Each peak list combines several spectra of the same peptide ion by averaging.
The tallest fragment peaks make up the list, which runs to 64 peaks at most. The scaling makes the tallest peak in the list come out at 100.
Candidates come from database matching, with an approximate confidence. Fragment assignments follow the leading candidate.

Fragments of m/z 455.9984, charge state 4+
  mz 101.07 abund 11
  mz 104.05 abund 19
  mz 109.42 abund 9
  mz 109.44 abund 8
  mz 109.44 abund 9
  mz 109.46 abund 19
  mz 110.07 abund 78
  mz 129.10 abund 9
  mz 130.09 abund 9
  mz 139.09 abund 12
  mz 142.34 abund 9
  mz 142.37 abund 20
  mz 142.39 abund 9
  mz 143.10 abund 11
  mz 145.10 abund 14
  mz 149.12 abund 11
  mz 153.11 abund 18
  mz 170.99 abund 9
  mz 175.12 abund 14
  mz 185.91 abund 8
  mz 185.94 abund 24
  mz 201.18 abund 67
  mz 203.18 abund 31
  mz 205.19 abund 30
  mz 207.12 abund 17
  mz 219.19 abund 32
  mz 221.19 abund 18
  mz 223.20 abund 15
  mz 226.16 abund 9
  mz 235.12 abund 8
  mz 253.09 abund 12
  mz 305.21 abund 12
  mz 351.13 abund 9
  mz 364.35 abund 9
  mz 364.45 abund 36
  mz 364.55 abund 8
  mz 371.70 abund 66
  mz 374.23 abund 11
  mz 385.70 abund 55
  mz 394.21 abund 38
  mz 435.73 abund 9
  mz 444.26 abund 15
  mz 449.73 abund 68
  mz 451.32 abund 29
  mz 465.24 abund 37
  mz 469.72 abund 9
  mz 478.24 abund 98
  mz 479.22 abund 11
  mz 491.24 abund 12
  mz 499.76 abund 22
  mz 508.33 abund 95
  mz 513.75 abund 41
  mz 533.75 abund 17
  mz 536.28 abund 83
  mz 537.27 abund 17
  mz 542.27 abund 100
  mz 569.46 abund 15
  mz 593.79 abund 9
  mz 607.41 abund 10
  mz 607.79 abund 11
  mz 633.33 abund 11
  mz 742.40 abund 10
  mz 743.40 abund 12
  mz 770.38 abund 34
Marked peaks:
451.32 → y1 +K[iTRAQ8plex]
226.16 → y1 2+
508.33 → y2 +G
607.41 → y3 +V
465.24 → b1 +[iTRAQ8plex]-C[Carbamidomethyl]
536.28 → b2 +A
633.33 → b3 +P
770.38 → b4 +H
385.70 → b4 2+
449.73 → b5 2+ +Q
478.24 → b6 2+ +G
513.75 → b7 2+ +A
542.27 → b8 2+ +G
607.79 → b9 2+ +M
469.72 → b6-NH3 2+
533.75 → b8-NH3 2+
207.12 → PH-CO internal
235.12 → PH internal
101.07 → imm Q
104.05 → imm M
110.07 → imm H
305.21 → intact tag
537.27 → b2 iso1
Best candidate: [iTRAQ8plex]-C[Carbamidomethyl]APHQGAGMVGK[iTRAQ8plex]
Probability correct: 0.99
Elemental formula: C63[13C]14H129N23[15N]2O21S2; Cleavages seen: 11 of 11; Order not shown by the fragments: none

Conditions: Species: Arabidopsis thaliana. Precursors were fragmented using HCD.